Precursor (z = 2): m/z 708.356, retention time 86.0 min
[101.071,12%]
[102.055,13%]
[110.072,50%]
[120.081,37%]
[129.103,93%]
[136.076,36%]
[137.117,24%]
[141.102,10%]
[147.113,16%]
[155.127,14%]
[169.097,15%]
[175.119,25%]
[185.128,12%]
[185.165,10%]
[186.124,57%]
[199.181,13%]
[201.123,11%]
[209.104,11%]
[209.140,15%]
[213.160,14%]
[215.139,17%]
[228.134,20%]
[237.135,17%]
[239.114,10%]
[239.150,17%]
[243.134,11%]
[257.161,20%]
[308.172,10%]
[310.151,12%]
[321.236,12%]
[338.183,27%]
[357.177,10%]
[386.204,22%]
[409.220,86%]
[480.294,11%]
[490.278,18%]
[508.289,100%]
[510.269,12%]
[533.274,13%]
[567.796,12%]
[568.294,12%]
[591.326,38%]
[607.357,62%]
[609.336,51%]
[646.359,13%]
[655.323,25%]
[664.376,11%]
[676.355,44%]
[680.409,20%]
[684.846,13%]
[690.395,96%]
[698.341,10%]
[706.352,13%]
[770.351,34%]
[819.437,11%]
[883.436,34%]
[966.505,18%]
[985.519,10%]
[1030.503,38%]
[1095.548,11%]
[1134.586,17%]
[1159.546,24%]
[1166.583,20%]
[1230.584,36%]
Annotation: 175.119 is y1, 568.294 is y4, 655.323 is y5, 770.351 is y6, 883.436 is y7, 1030.503 is y8, 1159.546 is y9, 1230.584 is y10, 186.124 is b2, 257.161 is b3, 386.204 is b4, 533.274 is b5, 646.359 is b6, 591.326 is y5-CH4SO, 706.352 is y6-CH4SO, 819.437 is y7-CH4SO, 966.505 is y8-CH4SO, 1095.548 is y9-CH4SO, 1166.583 is y10-CH4SO, 169.097 is b2-NH3, 239.150 is b3-H2O, 676.355 is parent-CH4SO²⁺, 102.055 is imm. E, 120.081 is imm. F
Best hit: GKAEFLDSVM(ox)FR, very high, 99%
PTMs: oxidation on M10
Chemical formula: C63H98N16O19S
Bond coverage: 8 of 11
From protein: Phosphoacetylglucosamine mutase (nst, Q9VTZ4)
Species: Drosophila melanogaster
Observed mass: 1414.697 Da

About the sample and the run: Sample: Drosophila melanogaster. Recorded for this sample: strain: S2R+; material: cells; silac mix: Hakai knockdown (heavy) vs lacZ control knockdown (light), forward. The enzyme used for digestion was trypsin. Acquisition details: instrument Q Exactive Plus, fragmentation HCD.